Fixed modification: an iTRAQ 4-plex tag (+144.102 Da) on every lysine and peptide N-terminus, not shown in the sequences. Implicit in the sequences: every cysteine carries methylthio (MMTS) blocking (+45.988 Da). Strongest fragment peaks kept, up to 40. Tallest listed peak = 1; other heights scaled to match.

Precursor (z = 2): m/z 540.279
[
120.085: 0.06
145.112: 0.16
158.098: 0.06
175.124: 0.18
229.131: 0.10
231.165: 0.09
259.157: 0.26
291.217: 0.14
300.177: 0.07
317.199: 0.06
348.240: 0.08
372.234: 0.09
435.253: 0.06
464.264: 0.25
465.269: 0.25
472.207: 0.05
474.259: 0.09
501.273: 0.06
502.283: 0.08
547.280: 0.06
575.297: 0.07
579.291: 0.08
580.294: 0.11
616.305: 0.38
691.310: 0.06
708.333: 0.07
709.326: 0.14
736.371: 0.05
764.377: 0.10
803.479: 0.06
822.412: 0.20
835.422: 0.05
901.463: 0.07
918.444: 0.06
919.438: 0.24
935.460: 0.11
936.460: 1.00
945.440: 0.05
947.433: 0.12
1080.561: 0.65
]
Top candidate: NLEDFAAR
Assignment confidence: high
Mods: only the fixed ones | Calculated monoisotopic mass: 1078.5529 Da | Explained intensity: 24% | Backbone bonds with an ion: 5 of 7 | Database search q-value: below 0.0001 | Protein: Large ribosomal subunit protein bL9 (rplI, B5EP97) | Location: 43-50 | Protein's organism: Acidithiobacillus ferrooxidans | Neutral mass: 1078.543 Da | Order not fixed by the main ion series: A6-R8
Fragment ions: y3 (317.199), y4 (464.264), y5 (579.291), y6 (708.333), b1 (259.157), b2 (372.234), b3 (501.273), b4 (616.305), y2-NH3 (229.131), y6-NH3 (691.310)

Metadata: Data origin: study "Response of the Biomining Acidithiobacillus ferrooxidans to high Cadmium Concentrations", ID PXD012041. Sampled organism(s): Acidithiobacillus ferrooxidans ATCC 53993. Recorded for this sample: strain: ATCC 53993; material: cells; itraq mix: control (114), adapted to 100 mM CdSO4 (115), 60 min shock in 75 mM CdSO4 (116). Digestion enzyme: trypsin. The spectra were recorded on TripleTOF 5600.